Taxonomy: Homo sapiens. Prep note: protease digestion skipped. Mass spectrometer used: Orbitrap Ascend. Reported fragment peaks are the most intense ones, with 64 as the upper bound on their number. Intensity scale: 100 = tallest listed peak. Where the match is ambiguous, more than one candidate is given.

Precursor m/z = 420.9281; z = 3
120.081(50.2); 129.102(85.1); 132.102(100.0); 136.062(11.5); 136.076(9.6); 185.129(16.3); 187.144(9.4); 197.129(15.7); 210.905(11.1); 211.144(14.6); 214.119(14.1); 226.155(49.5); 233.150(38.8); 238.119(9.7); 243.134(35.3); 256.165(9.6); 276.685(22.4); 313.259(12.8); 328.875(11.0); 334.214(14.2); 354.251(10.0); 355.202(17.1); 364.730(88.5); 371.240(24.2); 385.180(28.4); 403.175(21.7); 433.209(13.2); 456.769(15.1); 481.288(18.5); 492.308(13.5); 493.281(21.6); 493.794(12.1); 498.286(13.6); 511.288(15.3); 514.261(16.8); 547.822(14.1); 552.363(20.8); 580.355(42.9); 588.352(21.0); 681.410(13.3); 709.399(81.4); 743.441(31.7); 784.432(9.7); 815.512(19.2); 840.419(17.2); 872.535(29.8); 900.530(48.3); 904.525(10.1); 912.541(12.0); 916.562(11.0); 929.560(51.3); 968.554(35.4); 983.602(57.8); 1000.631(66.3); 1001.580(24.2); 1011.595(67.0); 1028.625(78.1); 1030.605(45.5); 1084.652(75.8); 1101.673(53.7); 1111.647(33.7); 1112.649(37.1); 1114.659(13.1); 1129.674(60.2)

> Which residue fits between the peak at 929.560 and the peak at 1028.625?
The difference is 99.065, which corresponds to valine (V), residue mass 99.068.

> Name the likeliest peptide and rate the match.
KPKSFKVNVTL
Confidence in the match: firm, 99%
Other possibilities: nothing close

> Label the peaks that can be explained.
* 132.10 = y1
* 233.15 = y2
* 226.16 = b2
* 354.25 = b3
* 588.35 = b5
* 815.51 = b7
* 929.56 = b8
* 1028.63 = b9
* 1129.67 = b10
* 1114.66 = y10-H2O
* 456.77 = b8-NH3^2+
* 1011.60 = b9-NH3
* 1112.65 = b10-NH3
* 1000.63 = a9
* 1101.67 = a10
* 120.08 = immonium F

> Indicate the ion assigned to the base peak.
The peak at m/z 132.102 belongs to y1, i.e. the last residue (L), charge 1+.

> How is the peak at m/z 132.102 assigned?
That's y1 at m/z 132.102, in other words the last residue (L), charge 1+.

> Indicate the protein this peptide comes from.
Cytochrome P450 1B1 (CYP1B1, Q16678), residues 512 to 522.

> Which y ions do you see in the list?
y1 and y2.